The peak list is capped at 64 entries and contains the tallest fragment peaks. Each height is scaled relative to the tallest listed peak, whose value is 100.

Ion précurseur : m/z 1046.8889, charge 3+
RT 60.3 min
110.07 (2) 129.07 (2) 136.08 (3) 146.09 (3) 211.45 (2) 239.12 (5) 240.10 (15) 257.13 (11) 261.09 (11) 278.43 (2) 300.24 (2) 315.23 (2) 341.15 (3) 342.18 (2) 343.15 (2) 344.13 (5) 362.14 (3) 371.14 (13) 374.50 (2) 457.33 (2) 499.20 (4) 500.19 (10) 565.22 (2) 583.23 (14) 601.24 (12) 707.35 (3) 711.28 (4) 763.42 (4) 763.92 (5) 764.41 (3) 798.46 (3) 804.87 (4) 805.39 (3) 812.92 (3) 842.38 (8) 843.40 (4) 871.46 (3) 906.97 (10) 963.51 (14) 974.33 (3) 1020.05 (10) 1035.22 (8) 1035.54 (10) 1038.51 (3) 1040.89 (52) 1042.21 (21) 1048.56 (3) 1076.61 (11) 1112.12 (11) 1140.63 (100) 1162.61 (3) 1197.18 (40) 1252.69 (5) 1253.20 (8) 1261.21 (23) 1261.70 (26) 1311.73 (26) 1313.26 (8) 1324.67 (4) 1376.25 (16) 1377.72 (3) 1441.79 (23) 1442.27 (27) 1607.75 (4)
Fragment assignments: 798.46 y6 | 763.42 y12 2+ | 871.46 y14 2+ +TD | 906.97 y15 2+ +A | 963.51 y16 2+ +L | 1020.05 y17 2+ +I | 1076.61 y18 2+ +L | 1112.12 y19 2+ +A | 1140.63 y20 2+ +G | 1197.18 y21 2+ +I | 1261.21 y22 2+ +Q | 1311.73 y23 2+ +T | 1376.25 y24 2+ +E | 1441.79 y25 2+ +M | 257.13 b2 +QQ | 1252.69 y22-NH3 2+ | 239.12 b2-H2O | 240.10 b2-NH3 | 371.14 b3-NH3 | 499.20 b4-H2O | 500.19 b4-NH3 | 601.24 b5-NH3 | 842.38 b7-NH3 | 1040.89 parent-H2O 3+ | 129.07 internal-GA | 261.09 internal-ME | 344.13 internal-MET-H2O | 362.14 internal-MET | 136.08 immonium Y | 763.92 y12 2+ iso1
Shortlist:
* QQMETQIGALILATDISRQNEYLSLFR 99%
Modified residues: none | Monoisotopic mass: 3137.6179 Da | Backbone bonds with an ion: 14 of 26 | Source protein: High affinity 3',5'-cyclic-AMP phosphodiesterase 7A (PDE7A, Q13946) | Protein positions: 308-334 | Organism: Homo sapiens | Precursor neutral mass: 3137.645 Da | Order not shown by the fragments: T14-D15, I16-E21, Y22-R27

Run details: In terms of species, the sample is from Homo sapiens. Proteins were proteolysed with trypsin. The technique used to fragment the peptides was HCD.